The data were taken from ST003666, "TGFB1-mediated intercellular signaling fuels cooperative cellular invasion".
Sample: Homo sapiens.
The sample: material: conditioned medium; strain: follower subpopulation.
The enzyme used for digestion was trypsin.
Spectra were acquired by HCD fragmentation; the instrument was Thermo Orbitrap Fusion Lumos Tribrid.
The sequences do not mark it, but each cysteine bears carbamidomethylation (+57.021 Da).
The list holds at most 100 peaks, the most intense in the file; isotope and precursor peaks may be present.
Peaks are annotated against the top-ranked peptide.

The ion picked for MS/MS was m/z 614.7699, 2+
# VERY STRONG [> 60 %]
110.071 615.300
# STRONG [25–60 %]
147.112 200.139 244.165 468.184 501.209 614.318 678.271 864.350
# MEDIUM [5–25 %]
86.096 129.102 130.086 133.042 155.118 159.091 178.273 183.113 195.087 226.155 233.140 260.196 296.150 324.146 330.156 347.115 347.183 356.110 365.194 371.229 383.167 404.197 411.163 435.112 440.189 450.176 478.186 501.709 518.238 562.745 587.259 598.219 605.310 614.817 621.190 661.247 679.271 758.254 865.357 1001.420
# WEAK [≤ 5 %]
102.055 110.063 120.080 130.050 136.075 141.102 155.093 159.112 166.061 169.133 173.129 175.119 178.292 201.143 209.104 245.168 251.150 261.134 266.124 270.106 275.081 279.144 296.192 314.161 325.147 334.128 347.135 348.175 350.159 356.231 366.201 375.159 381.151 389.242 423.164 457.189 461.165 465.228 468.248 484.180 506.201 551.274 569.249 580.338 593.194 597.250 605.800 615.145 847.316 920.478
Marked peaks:
| m/z | ion |
|---|---|
| 147.112 | y1 |
| 244.165 | y2 |
| 404.197 | y3 |
| 518.238 | y4 |
| 678.271 | y5 |
| 864.350 | y6 |
| 501.209 | y7++ |
| 365.194 | b3 |
| 551.274 | b4 |
| 129.102 | y1-H2O |
| 130.086 | y1-NH3 |
| 226.155 | y2-H2O |
| 661.247 | y5-NH3 |
| 347.183 | b3-H2O |
| 200.139 | a2 |
| 251.150 | internal IH |
| 275.081 | internal CN |
| 296.150 | internal HW-CO |
| 324.146 | internal HW |
| 347.115 | internal WC |
| 435.112 | internal CNC |
| 461.165 | internal WCN |
| 484.180 | internal HWC |
| 598.219 | internal HWCN |
| 621.190 | internal WCNC |
| 86.096 | imm(L/I) |
| 110.071 | imm(H) |
| 133.042 | imm(C(cam)) |
| 159.091 | imm(W) |
| 201.143 | a2 isotope |
| 245.168 | y2 isotope |
| 325.147 | internal HW isotope |
| 366.201 | b3 isotope |
| 501.709 | y7++ isotope |
| 679.271 | y5 isotope |
| 865.357 | y6 isotope |
Leading candidate: NIHWCNCPK [confident]
Formula: C52H77N17O14S2
Explained intensity: 53%
Bonds covered: 7 of 8
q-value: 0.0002
Protein match: Urokinase-type plasminogen activator (PLAU, P00749)
Neutral mass: 1227.525 Da
Residues whose order the peaks leave open: N1-I2